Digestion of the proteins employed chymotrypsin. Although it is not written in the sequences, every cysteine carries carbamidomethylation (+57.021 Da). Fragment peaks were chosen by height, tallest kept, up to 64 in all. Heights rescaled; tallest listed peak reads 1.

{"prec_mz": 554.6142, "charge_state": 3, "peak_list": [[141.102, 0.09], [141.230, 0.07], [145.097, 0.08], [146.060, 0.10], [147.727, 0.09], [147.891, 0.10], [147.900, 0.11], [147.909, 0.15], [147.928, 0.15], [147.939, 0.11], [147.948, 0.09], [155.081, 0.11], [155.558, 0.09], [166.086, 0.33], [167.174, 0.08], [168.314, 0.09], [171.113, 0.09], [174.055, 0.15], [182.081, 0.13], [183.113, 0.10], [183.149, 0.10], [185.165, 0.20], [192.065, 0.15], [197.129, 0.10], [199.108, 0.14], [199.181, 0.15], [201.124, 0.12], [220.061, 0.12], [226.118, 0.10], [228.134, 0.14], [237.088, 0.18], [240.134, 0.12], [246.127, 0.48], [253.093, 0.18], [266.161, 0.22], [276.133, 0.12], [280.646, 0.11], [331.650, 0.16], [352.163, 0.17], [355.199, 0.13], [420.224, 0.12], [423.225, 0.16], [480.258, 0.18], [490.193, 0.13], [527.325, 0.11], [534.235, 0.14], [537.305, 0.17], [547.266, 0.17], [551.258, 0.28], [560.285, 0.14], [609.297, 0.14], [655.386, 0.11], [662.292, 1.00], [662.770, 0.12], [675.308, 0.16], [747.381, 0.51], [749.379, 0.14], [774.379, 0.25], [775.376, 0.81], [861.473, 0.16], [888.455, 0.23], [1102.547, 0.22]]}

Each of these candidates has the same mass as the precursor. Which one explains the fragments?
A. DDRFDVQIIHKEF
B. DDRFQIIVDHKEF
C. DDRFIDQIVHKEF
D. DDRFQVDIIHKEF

Selected: B, DDRFQIIVDHKEF. The matched b and y ions number 6 for A, 12 for B, 6 for C and 8 for D.

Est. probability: 0.99
Interpreted peaks:
b5 662.292
b6 775.376
a6 747.381
y1 166.086
y6 774.379
b7 888.455
b9 1102.547
internal VDHK 480.258
internal VDH 352.163
internal DRFQ 547.266
y3 423.225
b5 2+ 331.650
y5 675.308
b4 534.235
y4 560.285
y4 2+ 280.646